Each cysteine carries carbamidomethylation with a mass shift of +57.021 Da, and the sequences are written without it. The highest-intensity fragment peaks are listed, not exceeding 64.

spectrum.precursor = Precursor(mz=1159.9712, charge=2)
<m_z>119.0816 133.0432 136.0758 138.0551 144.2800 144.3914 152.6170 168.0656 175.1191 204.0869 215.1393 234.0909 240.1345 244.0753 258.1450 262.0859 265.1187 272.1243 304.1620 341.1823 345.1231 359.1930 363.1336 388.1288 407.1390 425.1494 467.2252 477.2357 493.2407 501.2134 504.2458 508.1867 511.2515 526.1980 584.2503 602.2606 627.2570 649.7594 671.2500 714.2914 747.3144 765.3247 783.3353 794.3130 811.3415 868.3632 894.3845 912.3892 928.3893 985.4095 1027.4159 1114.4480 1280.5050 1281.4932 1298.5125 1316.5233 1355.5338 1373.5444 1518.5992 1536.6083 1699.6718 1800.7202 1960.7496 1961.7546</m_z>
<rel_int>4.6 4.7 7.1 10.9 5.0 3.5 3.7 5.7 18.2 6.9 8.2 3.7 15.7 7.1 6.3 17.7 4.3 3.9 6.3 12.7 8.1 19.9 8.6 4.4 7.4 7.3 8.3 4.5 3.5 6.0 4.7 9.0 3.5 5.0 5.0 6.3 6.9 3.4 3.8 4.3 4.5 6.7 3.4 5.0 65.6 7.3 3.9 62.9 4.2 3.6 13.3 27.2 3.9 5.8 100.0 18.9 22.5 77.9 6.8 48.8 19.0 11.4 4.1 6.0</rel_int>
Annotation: {"175.1191": "y1 +R", "304.1620": "y2 +E", "467.2252": "y3 +Y", "627.2570": "y4 +C", "714.2914": "y5 +S", "811.3415": "y6 +P", "912.3892": "y7 +T", "1027.4159": "y8 +D", "1114.4480": "y9 +S", "1316.5233": "y10 +W[+15.9949]", "1373.5444": "y11 +G", "1536.6083": "y12 +Y", "1699.6718": "y13 +Y", "1800.7202": "y14 +T", "1960.7496": "y15 +C", "258.1450": "b3 +GSI", "359.1930": "b4 +T", "783.3353": "b7 +CTY", "794.3130": "y6-NH3", "894.3845": "y7-H2O", "1298.5125": "y10-H2O", "649.7594": "y10-H2O^2", "1355.5338": "y11-H2O", "1518.5992": "y12-H2O", "240.1345": "b3-H2O", "341.1823": "b4-H2O", "501.2134": "b5-H2O", "602.2606": "b6-H2O", "765.3247": "b7-H2O", "928.3893": "b8-H2O", "985.4095": "b9-H2O", "215.1393": "IT internal", "234.0909": "TC-CO internal", "244.0753": "TC-H2O internal", "262.0859": "TC internal", "265.1187": "TY internal", "345.1231": "PSC internal", "363.1336": "TCT internal", "407.1390": "CTY-H2O internal", "425.1494": "CTY internal", "508.1867": "PSCY internal", "526.1980": "TCTY internal", "133.0432": "imm. C(cam)", "136.0758": "imm. Y", "1961.7546": "y15 M+1"}
Ranked matches: {"GSITCTYYGW[+15.9949]SDTPSCYER": 0.90}
Monoisotopic mass: 2317.9256 Da | Precursor error: +1.0 ppm | Matched intensity: 88% | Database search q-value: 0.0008 | Measured neutral mass: 2317.928 Da | Order not fixed by the main ion series: G1-I3

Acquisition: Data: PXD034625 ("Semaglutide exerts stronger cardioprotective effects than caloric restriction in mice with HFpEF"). The sample comes from Mus musculus. Conditions of this sample: material: blood plasma. The enzyme used for digestion was trypsin. For these spectra the fragmentation method was HCD.